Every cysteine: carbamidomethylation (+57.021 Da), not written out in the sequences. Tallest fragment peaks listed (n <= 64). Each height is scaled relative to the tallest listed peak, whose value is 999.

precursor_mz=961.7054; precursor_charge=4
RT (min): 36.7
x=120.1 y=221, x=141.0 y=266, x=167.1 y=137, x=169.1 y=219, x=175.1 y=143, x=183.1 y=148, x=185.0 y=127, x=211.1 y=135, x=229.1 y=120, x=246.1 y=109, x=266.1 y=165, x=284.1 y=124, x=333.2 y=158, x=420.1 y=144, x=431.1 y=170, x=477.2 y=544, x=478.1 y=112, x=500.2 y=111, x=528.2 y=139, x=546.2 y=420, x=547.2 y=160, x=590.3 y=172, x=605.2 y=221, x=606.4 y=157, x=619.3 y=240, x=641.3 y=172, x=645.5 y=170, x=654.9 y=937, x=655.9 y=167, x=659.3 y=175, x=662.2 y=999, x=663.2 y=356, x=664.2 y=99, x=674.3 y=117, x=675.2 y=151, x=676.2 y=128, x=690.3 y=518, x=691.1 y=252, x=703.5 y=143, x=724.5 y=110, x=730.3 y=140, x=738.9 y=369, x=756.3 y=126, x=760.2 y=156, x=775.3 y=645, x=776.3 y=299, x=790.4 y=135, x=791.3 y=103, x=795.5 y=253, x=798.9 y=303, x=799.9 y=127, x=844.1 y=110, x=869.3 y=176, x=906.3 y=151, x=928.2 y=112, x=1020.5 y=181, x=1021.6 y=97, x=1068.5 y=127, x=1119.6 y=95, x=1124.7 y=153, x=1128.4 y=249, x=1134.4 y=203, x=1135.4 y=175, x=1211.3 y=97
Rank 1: APPAATHESSTEEAPLPSVFDLPSFMNNMLGQGSSAR
Estimated probability: 99%
Modified residues: none
Intensity explained: 61%
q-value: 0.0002
Organism: Drosophila melanogaster
Observed mass: 3842.792 Da
Order not shown by the fragments: A1-P2, A4-E12, S18-L22, P23-M26, M29-L30
Ion assignments: 175.1 y1; 246.1 y2; 333.2 y3; 167.1 y3 2+; 420.1 y4; 477.2 y5; 605.2 y6; 662.2 y7; 906.3 y9; 1020.5 y10; 1134.4 y11; 798.9 y15 2+; 1128.4 y21 2+; 169.1 b2; 266.1 b3; 590.3 b12 2+; 654.9 b13 2+; 690.3 b14 2+; 738.9 b15 2+; 795.5 b16 2+; 844.1 b17 2+; 1124.7 b22 2+; 229.1 y2-NH3; 141.0 a2; 775.3 y8 or b8; 120.1 immonium F; 478.1 y5 isotope; 663.2 y7 isotope; 1021.6 y10 isotope; 1135.4 y11 isotope

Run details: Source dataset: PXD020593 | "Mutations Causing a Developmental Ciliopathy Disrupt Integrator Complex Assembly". The study's record names Drosophila melanogaster and Homo sapiens. Nuclear extracts, anti-FLAG agarose immunoprecipitation, S-Trap digestion with trypsin; nanoLC-MS/MS on C18 PepMap column, Orbitrap Fusion, positive mode top-speed DDA with ion-trap CID MS/MS, label free. Proteins were subjected to digestion with trypsin. Data were collected on Orbitrap Fusion. Low-resolution MS/MS; allow 0.5 m/z on fragment masses.